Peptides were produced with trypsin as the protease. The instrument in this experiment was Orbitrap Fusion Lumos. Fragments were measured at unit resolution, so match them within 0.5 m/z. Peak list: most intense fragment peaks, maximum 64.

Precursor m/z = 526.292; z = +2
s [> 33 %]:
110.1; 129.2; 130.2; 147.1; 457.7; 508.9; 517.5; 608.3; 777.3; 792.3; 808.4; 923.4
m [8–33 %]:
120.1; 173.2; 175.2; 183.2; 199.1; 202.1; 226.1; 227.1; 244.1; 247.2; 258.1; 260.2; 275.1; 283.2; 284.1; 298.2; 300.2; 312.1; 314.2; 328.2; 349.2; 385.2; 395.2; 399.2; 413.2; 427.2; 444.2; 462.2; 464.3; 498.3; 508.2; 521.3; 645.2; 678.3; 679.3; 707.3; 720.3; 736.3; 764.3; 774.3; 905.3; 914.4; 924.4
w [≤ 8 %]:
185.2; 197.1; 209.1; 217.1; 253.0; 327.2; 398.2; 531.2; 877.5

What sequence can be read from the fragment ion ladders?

Neutral mass 1050.569 Da (precursor m/z 526.292, 2+).

The y series goes from the C-terminus, and its starting value is water plus a proton (19.018):
y1 147.1: +128.1 = K/Q
y2 260.2: +113.1 = L/I
y4 464.3: +204.1 = a gap (could be F + G, or G + M(+15.99), in either order)
y5 521.3: +57.0 = G
y6 608.3: +87.0 = S
y7 707.3: +99.0 = V
y8 808.4: +101.1 = T
y9 923.4: +115.0 = D
Beyond the last y ion, up to the whole peptide (MH+): 128.2 = K/Q

b series, N-terminal end first, starting from the mass of a proton (1.007):
b2 244.1: +243.1 = a gap (could be D + K/Q, or E + N, or G + W, or R + S, in either order)
b4 444.2: +200.1 = a gap (could be A + E, or L/I + S, or T + V, in either order)
b5 531.2: +87.0 = S
b? 645.2: +114.0 = tentatively N, or G + G
b? 792.3: +147.1 = F
b? 905.3: +113.0 = L/I
Going from the last b ion to the whole peptide (MH+ minus water): 128.3 = K/Q

The complement of y 464.3 lies 56.9 from b 645.2: G

Match: KDTVSGGFIK, calculated mass 1050.571 Da. Telling L from I or K from Q takes more than these masses.

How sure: almost certain, 99%
Ions assigned: 923.4 = y(9)+, 517.5 = precursor-H2O++, 808.4 = y(8)+, 147.1 = y(1)+, 608.3 = y(6)+, 792.3 = b(8)+, 707.3 = y(7)+, 244.1 = b(2)+, 227.1 = b(2)-NH3+, 260.2 = y(2)+, 905.3 = b(9)+, 521.3 = y(5)+, 226.1 = b(2)-H2O+, 120.1 = Imm-F, 427.2 = b(4)-NH3+, 924.4 = y(9)+ iso1, 464.3 = y(4)+, 774.3 = b(8)-H2O+, 462.2 = y(9)++, 764.3 = a(8)+, 328.2 = b(3)-NH3+, 444.2 = b(4)+, 645.2 = b(7)+, 877.5 = a(9)+, 531.2 = b(5)+, 327.2 = b(3)-H2O+